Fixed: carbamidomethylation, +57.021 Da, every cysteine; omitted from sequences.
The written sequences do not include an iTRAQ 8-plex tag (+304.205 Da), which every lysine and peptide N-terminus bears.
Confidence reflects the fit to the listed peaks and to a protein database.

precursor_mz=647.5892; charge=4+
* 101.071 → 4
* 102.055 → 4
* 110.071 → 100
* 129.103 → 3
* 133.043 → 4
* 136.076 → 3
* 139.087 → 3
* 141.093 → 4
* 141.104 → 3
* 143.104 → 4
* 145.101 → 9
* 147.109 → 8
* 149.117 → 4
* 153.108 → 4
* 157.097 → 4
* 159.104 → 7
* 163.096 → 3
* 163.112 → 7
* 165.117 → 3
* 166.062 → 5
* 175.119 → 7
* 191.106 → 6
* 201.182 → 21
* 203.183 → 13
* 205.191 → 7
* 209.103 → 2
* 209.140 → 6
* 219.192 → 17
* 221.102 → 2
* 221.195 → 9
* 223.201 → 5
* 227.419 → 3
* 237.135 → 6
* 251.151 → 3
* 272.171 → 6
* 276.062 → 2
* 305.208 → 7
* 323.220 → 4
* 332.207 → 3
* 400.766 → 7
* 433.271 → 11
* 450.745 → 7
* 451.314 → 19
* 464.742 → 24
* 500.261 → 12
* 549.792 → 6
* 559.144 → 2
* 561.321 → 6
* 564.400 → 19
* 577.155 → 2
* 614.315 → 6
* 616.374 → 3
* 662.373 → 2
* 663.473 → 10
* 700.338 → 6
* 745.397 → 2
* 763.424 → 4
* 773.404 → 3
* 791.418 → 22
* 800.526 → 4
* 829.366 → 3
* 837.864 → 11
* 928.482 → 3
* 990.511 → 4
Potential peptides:
#1 QQTEHAVEGDCDIHVLK - high, 99%
Mods: only the fixed ones; Chemical formula: C96[13C]14H179N31[15N]2O36S; Intensity explained: 62%; Protein: Alpha-2-HS-glycoprotein (AHSG, A0A452FH78); Species: Capra hircus; Stretches of unproven order: G9-D10, C11-D12
Peak labels: 451.31 y1; 564.40 y2; 663.47 y3; 800.53 y4; 400.77 y4++; 305.21 y5+++; 433.27 b1; 561.32 b2; 662.37 b3; 791.42 b4; 928.48 b5; 464.74 b5++; 500.26 b6++; 549.79 b7++; 614.32 b8++; 700.34 b10++; 837.86 b12++; 773.40 b4-H2O; 829.37 b12-NH3++; 763.42 a4; 209.10 internal HA; 209.14 internal HV-CO; 237.14 internal HV; 251.15 internal IH; 276.06 internal DC; 101.07 immonium Q; 102.06 immonium E; 110.07 immonium H; 133.04 immonium C(cam)

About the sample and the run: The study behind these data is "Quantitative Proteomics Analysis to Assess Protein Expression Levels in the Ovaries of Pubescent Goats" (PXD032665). organism=Capra hircus. Experimental condition: strain: Anhui white goat; material: ovary; itraq mix: prepubertal and pubertal ovaries. Digestion was done with trypsin. MS instrument: Q Exactive HF.